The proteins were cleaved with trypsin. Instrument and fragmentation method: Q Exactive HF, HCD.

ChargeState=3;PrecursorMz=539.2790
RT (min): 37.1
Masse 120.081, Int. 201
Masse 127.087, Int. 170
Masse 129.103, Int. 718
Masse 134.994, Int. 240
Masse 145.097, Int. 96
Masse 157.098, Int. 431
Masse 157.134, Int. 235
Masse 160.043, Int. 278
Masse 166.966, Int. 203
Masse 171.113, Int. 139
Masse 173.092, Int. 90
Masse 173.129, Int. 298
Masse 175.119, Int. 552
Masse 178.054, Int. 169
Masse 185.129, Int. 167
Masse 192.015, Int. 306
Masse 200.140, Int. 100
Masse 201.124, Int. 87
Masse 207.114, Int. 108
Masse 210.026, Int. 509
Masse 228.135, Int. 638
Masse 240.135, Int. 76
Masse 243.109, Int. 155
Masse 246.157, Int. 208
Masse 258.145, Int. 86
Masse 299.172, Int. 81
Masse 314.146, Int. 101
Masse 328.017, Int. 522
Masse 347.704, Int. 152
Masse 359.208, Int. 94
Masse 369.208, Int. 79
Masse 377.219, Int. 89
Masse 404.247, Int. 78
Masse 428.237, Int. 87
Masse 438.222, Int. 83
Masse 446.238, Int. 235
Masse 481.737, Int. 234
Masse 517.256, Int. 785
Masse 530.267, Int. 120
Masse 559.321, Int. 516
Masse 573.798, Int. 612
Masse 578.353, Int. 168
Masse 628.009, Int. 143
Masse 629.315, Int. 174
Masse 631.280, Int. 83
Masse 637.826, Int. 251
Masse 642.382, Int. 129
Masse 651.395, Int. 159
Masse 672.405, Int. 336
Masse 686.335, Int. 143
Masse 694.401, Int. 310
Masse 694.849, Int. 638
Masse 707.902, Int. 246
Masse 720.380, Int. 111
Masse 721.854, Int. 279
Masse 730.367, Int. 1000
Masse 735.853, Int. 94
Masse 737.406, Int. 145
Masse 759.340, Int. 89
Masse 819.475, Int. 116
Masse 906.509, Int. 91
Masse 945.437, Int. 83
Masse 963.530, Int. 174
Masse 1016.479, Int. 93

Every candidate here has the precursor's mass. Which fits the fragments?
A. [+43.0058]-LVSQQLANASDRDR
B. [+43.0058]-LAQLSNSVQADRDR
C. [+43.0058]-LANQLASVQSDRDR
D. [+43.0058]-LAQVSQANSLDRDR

C, [+43.0058]-LANQLASVQSDRDR.

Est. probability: 85%
Assignments:
129.103: a1
157.098: b1
157.134: int. LA-CO
175.119: y1
185.129: int. LA
200.140: a2
228.135: b2
240.135: int. ASV-H2O
243.109: int. NQ
258.145: int. ASV
314.146: int. ANQ
428.237: y3-H2O
438.222: y7++
481.737: y8++
517.256: y9++
573.798: y10++
629.315: y11-NH3++
631.280: y5-NH3
637.826: y11++
686.335: y12-NH3++
694.849: y12++
721.854: y13-NH3++
730.367: y13++
759.340: y6-NH3
945.437: y8-NH3
1016.479: y9-NH3